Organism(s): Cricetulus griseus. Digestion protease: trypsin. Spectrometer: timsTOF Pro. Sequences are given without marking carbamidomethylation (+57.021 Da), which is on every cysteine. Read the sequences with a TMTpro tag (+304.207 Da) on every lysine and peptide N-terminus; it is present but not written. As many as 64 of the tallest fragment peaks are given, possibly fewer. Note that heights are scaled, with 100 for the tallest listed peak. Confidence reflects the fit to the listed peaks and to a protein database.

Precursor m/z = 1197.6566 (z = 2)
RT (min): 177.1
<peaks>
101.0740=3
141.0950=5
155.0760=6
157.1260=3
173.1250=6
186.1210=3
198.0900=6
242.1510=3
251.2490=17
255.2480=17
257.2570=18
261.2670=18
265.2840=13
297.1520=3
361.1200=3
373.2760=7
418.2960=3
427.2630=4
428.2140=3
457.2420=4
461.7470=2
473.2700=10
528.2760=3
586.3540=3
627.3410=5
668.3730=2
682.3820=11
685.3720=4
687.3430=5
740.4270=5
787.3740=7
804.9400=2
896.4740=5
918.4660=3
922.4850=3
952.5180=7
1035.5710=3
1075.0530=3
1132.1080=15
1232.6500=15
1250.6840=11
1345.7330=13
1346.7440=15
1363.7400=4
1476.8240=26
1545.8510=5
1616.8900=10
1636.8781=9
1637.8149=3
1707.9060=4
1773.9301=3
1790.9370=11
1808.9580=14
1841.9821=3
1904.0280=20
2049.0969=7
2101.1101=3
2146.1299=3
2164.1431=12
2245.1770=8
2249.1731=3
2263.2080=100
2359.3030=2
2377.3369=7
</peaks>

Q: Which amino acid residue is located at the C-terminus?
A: Leucine or isoleucine, symbol L/I.

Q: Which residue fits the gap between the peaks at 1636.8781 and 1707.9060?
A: Observed difference: 71.0279. Matching residue: alanine (A). Residue mass: 71.0371.

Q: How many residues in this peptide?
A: The peptide is 18 residues long.

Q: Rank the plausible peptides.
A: IQFNDLQSLLCATLQNVL
Estimated probability: 99%
Next best: nothing close

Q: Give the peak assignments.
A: 2263.21 [b17], 1476.82 [b10], 1904.03 [b14-H2O], 1346.74 [b9-NH3], 1232.65 [b8-H2O], 1808.96 [b13], 1345.73 [b9-H2O], 2164.14 [b16], 1250.68 [b8], 1790.94 [b13-H2O], 473.27 [y4], 1636.88 [b11], 2245.18 [b17-H2O], 740.43 [y7-H2O], 1707.91 [b12], 457.24 [int. TLQN], 1363.74 [b9], 1035.57 [b6], 418.30 [b1], 918.47 [y8], 242.15 [int. LQ], 922.49 [b5], 2146.13 [b16-H2O], 586.35 [y5]